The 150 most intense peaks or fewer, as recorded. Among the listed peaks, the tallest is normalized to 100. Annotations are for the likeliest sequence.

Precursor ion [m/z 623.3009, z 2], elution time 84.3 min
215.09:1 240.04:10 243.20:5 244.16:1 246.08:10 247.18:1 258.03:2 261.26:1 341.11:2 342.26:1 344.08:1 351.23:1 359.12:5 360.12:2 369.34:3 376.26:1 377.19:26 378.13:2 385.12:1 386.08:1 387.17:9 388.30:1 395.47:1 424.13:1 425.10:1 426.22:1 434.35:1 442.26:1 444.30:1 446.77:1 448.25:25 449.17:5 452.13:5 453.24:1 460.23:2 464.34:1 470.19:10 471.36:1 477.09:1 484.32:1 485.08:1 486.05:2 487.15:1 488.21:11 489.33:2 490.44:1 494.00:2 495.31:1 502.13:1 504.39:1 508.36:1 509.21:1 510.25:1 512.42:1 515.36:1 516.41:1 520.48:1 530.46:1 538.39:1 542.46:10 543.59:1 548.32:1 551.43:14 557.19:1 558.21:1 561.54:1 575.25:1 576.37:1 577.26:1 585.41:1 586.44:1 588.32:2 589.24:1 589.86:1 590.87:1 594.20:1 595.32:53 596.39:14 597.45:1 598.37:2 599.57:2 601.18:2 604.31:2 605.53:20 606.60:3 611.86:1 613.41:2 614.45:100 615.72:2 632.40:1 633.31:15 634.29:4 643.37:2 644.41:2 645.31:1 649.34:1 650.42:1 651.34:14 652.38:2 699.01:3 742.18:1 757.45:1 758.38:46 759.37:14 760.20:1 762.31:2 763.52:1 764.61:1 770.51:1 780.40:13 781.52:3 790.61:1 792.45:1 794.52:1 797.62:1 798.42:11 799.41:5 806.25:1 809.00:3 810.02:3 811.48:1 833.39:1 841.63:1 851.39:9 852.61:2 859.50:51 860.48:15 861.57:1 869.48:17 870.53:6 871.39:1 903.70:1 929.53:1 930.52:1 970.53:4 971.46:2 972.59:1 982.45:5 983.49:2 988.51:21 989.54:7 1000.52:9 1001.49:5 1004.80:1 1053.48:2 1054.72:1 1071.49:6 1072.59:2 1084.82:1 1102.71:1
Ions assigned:
m/z 240.04: b(3)-H2O
m/z 246.08: y(2)
m/z 369.34: b(4)-H2O
m/z 377.19: y(3)
m/z 378.13: y(3) 13C
m/z 387.17: b(4)
m/z 388.30: b(4) 13C
m/z 448.25: y(4)
m/z 449.17: y(4) 13C
m/z 470.19: b(5)-H2O
m/z 471.36: b(5)-H2O 13C
m/z 488.21: b(5)
m/z 489.33: b(5) 13C
m/z 542.46: y(9)-H2O++
m/z 551.43: y(9)++
m/z 595.32: y(5)
m/z 596.39: y(5) 13C
m/z 614.45: prec-H2O++
m/z 633.31: b(6)-H2O
m/z 634.29: b(6)-H2O 13C
m/z 651.34: b(6)
m/z 652.38: b(6) 13C
m/z 758.38: y(6)
m/z 759.37: y(6) 13C
m/z 780.40: b(7)-H2O
m/z 781.52: b(7)-H2O 13C
m/z 798.42: b(7)
m/z 799.41: b(7) 13C
m/z 851.39: b(8)-H2O
m/z 859.50: y(7)
m/z 860.48: y(7) 13C
m/z 869.48: b(8)
m/z 870.53: b(8) 13C
m/z 970.53: y(8)-H2O
m/z 982.45: b(9)-H2O
m/z 983.49: b(9)-H2O 13C
m/z 988.51: y(8)
m/z 989.54: y(8) 13C
m/z 1000.52: b(9)
m/z 1001.49: b(9) 13C
m/z 1053.48: b(10)-H2O
m/z 1071.49: b(10)
m/z 1072.59: b(10) 13C
Proposed sequence: GSLETYFAMAR (confidence 99%)
Modifications: none
Chemical formula: C55H84N14O17S
Precursor mass error: +1.0 ppm
Bond coverage: 9 of 10
Protein: 5-methyltetrahydropteroyltriglutamate--homocysteine methyltransferase (metE, A0A7V9Z791)
Taxon: Thermaerobacillus caldiproteolyticus

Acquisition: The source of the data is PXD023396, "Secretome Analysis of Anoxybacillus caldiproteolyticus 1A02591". Taxonomy: Thermaerobacillus caldiproteolyticus. Digestion was done with trypsin. Spectra were acquired by CID fragmentation; the instrument was LTQ Orbitrap Elite. The fragment scans are low resolution (about ±0.5 m/z).